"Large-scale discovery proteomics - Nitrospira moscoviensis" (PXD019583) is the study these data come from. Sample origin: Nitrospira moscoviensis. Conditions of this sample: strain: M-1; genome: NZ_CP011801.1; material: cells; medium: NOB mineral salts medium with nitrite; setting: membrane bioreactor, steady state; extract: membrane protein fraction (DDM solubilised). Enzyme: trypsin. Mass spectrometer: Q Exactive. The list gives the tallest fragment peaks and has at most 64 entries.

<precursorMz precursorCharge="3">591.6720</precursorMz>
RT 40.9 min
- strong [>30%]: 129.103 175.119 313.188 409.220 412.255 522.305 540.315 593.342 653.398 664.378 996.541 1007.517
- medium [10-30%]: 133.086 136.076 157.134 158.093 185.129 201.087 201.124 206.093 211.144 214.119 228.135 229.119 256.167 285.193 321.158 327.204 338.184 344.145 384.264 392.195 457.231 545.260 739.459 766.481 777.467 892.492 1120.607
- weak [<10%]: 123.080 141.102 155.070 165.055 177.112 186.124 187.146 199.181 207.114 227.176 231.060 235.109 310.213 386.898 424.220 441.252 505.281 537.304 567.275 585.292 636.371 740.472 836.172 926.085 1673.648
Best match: [+27.9949]-KGVVQILDDLAALAYR (low)
Marked peaks:
129.103  a1
136.076  immonium Y
157.134  LA-CO internal
158.093  y1-NH3
175.119  y1
185.129  LA internal
186.124  a2
199.181  IL-CO internal
201.124  LD-CO internal
207.114  AY-CO internal
214.119  b2
227.176  IL internal
228.135  VQ internal
229.119  LD internal
231.060  DD internal
235.109  AY internal
256.167  GVV internal
285.193  a3
313.188  b3
321.158  y2-NH3
327.204  b6++
338.184  y2
344.145  LDD internal
384.264  a4
392.195  y3-NH3
409.220  y3
412.255  b4
457.231  ILDD internal
505.281  y4-NH3
522.305  y4
540.315  b5
593.342  y5
636.371  b6-NH3
653.398  b6
664.378  y6
766.481  b7
777.467  y7
892.492  y8
996.541  b9
1007.517  y9
1120.607  y10